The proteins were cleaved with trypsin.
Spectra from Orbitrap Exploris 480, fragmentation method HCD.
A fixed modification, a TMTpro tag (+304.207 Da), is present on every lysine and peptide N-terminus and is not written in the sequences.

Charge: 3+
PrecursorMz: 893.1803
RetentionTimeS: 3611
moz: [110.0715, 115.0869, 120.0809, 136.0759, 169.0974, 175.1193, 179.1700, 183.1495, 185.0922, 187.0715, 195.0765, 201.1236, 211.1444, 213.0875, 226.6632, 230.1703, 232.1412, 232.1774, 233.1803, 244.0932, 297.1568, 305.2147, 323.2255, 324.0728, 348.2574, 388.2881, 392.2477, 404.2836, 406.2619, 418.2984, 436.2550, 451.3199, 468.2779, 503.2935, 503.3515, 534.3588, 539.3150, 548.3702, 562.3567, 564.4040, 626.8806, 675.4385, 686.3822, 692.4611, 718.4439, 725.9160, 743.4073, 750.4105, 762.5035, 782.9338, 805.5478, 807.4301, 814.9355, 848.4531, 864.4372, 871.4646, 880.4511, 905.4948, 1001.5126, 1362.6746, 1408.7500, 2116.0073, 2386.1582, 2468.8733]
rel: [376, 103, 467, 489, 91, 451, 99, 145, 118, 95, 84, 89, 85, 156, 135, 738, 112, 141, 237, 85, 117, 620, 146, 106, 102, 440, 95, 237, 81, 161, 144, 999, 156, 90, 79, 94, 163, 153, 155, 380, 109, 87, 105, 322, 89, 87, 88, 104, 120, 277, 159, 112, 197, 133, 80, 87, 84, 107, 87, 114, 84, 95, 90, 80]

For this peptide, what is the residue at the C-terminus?
K, lysine.

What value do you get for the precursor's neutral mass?
From (m/z − 1.00728) × 3 we get 2676.519 Da.

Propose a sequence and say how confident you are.
1) SKLWEM[Oxidation]DNMLIQIK 95%

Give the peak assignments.
m/z 305.2147: tag ion
m/z 392.2477: b1
m/z 451.3199: y1
m/z 562.3567: b4++
m/z 564.4040: y2
m/z 626.8806: b5++
m/z 675.4385: y3-NH3
m/z 692.4611: y3
m/z 805.5478: y4
m/z 814.9355: b8++
m/z 880.4511: b9++
m/z 1408.7500: y9-NH3

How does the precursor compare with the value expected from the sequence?
m/z calculated: 893.1794. Resulting error: +1.0 ppm.

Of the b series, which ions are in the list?
b1, b4, b5, b8 and b9.

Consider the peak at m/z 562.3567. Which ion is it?
For m/z 562.3567, the assignment is b4++: the first 4 residues (SKLW), charge 2+.

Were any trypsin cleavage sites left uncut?
1 altogether: after K2.